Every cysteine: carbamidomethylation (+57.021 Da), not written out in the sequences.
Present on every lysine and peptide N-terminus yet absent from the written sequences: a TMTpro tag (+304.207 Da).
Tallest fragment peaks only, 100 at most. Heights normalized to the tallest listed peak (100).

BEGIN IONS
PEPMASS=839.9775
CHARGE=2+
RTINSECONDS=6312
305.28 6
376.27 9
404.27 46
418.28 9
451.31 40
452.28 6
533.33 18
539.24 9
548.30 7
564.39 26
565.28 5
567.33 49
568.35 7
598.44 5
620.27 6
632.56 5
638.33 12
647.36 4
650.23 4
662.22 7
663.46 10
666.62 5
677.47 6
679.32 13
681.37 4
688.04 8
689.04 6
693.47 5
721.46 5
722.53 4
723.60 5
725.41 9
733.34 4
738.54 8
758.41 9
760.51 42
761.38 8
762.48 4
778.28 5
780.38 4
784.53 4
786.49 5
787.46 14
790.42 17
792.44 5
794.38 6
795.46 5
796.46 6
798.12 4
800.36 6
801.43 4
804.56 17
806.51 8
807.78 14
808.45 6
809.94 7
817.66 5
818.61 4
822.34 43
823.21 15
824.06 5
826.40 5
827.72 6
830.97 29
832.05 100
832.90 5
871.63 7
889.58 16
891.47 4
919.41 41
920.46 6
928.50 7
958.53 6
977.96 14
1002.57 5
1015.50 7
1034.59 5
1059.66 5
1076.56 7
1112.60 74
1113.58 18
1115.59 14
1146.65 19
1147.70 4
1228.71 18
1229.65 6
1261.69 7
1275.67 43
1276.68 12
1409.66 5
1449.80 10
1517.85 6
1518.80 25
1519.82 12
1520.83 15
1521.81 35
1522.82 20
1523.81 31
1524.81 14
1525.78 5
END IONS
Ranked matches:
#1 VYPGLSCFK [95%]
Chemical formula: C66[13C]14H125N13[15N]4O19S
Error: -0.3 ppm
Cleavages seen: 7 of 8
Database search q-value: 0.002
Precursor neutral mass: 1677.940 Da
Assignments:
| m/z | ion |
|---|---|
| 376.27 | a1 |
| 404.27 | b1 |
| 451.31 | y1 |
| 452.28 | y1+i |
| 539.24 | a2 |
| 567.33 | b2 |
| 568.35 | b2+i |
| 598.44 | y2 |
| 638.33 | y8(2+) |
| 721.46 | b4 |
| 758.41 | y3 |
| 806.51 | a5 |
| 830.97 | precursor-H2O(2+) |
| 958.53 | y5 |
| 1015.50 | y6 |
| 1112.60 | y7 |
| 1113.58 | y7+i |
| 1228.71 | b8 |
| 1229.65 | b8+i |
| 1275.67 | y8 |
| 1276.68 | y8+i |

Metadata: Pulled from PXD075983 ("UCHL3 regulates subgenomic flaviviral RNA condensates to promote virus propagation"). The sample was prepared from Homo sapiens. Experimental condition: strain: HEK293; material: streptavidin pulldown of cell lysate; extract: biotinylated proteins (BASU proximity labelling, streptavidin enrichment); mixed conditions: ZIKV sfRNA-BoxB or control RNA motif, Zika virus or mock infection. The proteins had been digested by trypsin. Which instrument and fragmentation? Q Exactive HF and CID. Low-resolution MS/MS; allow 0.5 m/z on fragment masses.